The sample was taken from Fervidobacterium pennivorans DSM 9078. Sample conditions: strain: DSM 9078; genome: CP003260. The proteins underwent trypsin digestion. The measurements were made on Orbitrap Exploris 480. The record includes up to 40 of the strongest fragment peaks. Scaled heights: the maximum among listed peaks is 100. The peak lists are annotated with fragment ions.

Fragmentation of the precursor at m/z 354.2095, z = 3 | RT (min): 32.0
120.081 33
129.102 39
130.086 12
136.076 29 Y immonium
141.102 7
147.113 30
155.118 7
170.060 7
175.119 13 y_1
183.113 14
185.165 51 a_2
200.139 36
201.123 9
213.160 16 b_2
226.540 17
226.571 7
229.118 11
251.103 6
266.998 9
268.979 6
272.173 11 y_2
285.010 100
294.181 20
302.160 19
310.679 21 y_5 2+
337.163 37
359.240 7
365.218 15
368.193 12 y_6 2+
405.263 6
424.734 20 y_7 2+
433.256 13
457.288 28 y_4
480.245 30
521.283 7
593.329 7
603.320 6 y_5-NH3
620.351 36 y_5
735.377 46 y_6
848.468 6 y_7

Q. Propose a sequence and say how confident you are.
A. IVLDYGKPR (99%)

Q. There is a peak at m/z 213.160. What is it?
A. At m/z 213.160 the ion is b_2, which denotes the first 2 residues (IV), charge 1+.